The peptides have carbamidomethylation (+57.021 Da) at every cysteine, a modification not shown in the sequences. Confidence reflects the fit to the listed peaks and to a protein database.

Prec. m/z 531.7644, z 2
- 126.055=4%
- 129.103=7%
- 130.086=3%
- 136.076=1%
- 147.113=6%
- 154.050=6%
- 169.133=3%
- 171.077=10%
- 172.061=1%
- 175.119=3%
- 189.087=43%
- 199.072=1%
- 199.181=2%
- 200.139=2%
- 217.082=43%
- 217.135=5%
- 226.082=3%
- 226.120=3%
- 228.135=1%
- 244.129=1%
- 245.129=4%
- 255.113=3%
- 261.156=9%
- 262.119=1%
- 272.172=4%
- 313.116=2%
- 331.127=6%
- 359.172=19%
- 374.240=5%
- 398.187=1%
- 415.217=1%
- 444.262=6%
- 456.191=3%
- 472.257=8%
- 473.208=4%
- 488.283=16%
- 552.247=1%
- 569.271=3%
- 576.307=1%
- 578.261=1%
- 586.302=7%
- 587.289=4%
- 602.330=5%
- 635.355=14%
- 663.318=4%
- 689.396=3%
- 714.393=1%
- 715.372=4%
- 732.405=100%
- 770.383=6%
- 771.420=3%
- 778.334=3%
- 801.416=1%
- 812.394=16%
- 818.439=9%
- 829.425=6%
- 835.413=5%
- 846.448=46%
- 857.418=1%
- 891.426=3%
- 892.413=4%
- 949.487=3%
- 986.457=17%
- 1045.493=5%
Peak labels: 147.113: y1 +K, 261.156: y2 +N, 374.240: y3 +I, 488.283: y4 +N, 635.355: y5 +F, 732.405: y6 +P, 846.448: y7 +N, 217.082: b2 +SE, 331.127: b3 +N, 129.103: y1-H2O, 130.086: y1-NH3, 244.129: y2-NH3, 715.372: y6-NH3, 829.425: y7-NH3, 415.217: y7-NH3²⁺, 199.072: b2-H2O, 313.116: b3-H2O, 189.087: a2, 200.139: NI-CO internal, 217.135: PF-CO internal, 228.135: NI internal, 245.129: PF internal, 262.119: FN internal, 359.172: NPF internal, 472.257: PFNI internal, 586.302: PFNIN internal
First choice: SENPFNINK (confidence 99%)
Modifications: none; Elemental formula: C46H71N13O16; Mass error: +0.1 ppm; Explained intensity: 69%; Backbone bonds with an ion: 7 of 8; Protein: Proteasome-associated protein ECM29 homolog (LOC113495072, A0A7E5VME0); Position in protein: 854-862; Observed mass: 1061.514 Da; Residues the ladder does not order: S1-E2

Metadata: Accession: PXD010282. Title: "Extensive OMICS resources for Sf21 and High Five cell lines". Species listed for the study: Spodoptera frugiperda and Trichoplusia ni. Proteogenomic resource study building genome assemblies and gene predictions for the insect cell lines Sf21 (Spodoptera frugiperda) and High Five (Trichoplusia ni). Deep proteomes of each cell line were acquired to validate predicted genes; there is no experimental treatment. Sample details: strain: High Five; material: cells; extract: tryptic peptides, high pH reversed-phase prefractionated; method: MaxQuant Andromeda peak list, HCD FTMS. For digestion, trypsin was used. The software merged each recognised isotope cluster into one peak at charge 1.